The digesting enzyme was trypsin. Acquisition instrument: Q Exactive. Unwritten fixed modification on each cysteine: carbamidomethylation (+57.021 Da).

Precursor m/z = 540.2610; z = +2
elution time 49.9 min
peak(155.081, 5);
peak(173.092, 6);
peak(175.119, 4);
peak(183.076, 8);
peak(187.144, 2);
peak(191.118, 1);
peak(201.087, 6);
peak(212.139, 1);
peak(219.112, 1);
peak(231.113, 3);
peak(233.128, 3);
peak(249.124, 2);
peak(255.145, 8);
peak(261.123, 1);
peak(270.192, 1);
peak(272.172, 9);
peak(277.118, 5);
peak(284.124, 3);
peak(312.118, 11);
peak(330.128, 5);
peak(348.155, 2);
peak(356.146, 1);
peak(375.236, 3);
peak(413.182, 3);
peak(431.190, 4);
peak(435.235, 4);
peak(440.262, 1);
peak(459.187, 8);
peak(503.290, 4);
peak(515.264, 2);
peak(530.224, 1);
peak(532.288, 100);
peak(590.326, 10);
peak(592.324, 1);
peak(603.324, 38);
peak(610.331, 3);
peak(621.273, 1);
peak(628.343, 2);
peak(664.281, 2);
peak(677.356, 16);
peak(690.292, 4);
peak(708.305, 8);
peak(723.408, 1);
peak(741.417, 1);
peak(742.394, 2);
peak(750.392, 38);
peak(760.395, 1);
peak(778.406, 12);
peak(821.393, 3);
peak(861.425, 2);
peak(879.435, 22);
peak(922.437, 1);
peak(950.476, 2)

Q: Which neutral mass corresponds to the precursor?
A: Neutral mass: 1078.507 Da; formula: (m/z − 1.00728) × 2.

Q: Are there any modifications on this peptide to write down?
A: Modifications to report: none.

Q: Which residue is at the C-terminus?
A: R = arginine.

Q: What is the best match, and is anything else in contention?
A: EAEFAPYPR - 99%

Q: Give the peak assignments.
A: 173.092 = a2, 175.119 = y1, 183.076 = b2-H2O, 191.118 = internal FA-CO, 201.087 = b2, 219.112 = internal FA, 233.128 = internal PY-CO, 249.124 = internal EF-CO, 255.145 = y2-NH3, 261.123 = internal PY, 272.172 = y2, 277.118 = internal EF, 312.118 = b3-H2O, 330.128 = b3, 348.155 = internal AEF, 435.235 = y3, 459.187 = b4-H2O, 515.264 = y4-NH3, 530.224 = b5-H2O, 532.288 = y4, 603.324 = y5, 750.392 = y6, 861.425 = y7-H2O, 879.435 = y7, 950.476 = y8

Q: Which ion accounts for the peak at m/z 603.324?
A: Ion y5 is the peak at m/z 603.324: the last 5 residues (APYPR), charge 1+.